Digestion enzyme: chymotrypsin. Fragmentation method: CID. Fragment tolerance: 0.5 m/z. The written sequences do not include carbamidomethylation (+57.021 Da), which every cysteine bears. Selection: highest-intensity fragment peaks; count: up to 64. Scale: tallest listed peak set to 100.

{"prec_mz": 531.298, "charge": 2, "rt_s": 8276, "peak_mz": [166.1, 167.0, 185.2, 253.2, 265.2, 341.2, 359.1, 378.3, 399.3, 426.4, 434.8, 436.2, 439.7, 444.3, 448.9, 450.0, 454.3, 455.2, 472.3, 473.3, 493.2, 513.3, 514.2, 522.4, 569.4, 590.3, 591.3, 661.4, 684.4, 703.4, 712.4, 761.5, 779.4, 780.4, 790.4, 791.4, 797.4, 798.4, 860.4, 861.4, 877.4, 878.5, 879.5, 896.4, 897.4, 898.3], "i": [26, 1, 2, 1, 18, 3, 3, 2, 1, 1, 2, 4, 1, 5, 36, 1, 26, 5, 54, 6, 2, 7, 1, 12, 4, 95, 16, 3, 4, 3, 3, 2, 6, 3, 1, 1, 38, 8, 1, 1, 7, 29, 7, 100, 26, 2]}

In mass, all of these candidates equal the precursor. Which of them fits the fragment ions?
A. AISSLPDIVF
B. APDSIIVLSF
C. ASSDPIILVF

The answer is AISSLPDIVF, option A. Matched b and y ions stand at 15 for A, 3 for B and 6 for C.

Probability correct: 99%
Peak annotations: 166.1 is y1, 185.2 is b2, 265.2 is y2, 341.2 is b4-H2O, 359.1 is b4, 378.3 is y3, 444.3 is a5, 454.3 is b5-H2O, 455.2 is b5-H2O isotope, 472.3 is b5, 473.3 is b5 isotope, 493.2 is y4, 522.4 is prec-H2O 2+, 569.4 is b6, 590.3 is y5, 591.3 is y5 isotope, 684.4 is b7, 703.4 is y6, 779.4 is b8-H2O, 780.4 is b8-H2O isotope, 797.4 is b8, 798.4 is b8 isotope, 877.4 is y8, 878.5 is b9-H2O, 896.4 is b9, 897.4 is b9 isotope